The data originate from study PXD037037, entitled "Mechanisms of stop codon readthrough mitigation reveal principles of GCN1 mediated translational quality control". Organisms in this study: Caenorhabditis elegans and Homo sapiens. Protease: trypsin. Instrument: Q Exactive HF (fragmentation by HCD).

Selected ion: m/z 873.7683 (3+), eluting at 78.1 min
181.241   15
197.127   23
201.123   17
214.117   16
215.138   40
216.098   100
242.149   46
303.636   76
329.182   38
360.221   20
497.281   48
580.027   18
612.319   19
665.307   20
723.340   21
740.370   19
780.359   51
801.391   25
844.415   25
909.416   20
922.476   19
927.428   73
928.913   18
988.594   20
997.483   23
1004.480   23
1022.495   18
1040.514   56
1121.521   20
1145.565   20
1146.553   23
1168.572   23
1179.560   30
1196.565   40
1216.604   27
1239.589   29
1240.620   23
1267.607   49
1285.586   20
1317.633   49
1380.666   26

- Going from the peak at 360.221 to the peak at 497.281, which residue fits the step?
  Between the peaks lies a gap of 137.060, matching histidine (H), for which the residue mass is 137.059.

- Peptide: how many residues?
  Residue count: 24.

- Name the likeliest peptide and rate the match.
  ALGDHSQAFLQAIADNNIQDHNVK
Confidence in the match: 0.99
Alternative assignments: -

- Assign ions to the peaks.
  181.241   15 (?)
197.127   23 (?)
201.123   17 (?)
214.117   16 (int. NV)
215.138   40 (?)
216.098   100 (int. SQ)
242.149   46 (b3+)
303.636   76 (?)
329.182   38 (?)
360.221   20 (y3+)
497.281   48 (y4+)
580.027   18 (?)
612.319   19 (y5+)
665.307   20 (?)
723.340   21 (y6-NH3+)
740.370   19 (y6+)
780.359   51 (b8+)
801.391   25 (?)
844.415   25 (?)
909.416   20 (b9-H2O+)
922.476   19 (?)
927.428   73 (b9+)
928.913   18 (?)
988.594   20 (?)
997.483   23 (?)
1004.480   23 (b19++)
1022.495   18 (b10-H2O+)
1040.514   56 (b10+)
1121.521   20 (b21-H2O++)
1145.565   20 (?)
1146.553   23 (?)
1168.572   23 (b11+)
1179.560   30 (y10-NH3+)
1196.565   40 (y10+)
1216.604   27 (?)
1239.589   29 (b12+)
1240.620   23 (?)
1267.607   49 (y11+)
1285.586   20 (?)
1317.633   49 (?)
1380.666   26 (y12+)

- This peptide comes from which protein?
  Putative HERC2-like protein 3 (HERC2P3, Q9BVR0, Homo sapiens), residues 110 to 133 (other genes whose proteins hold it: 1).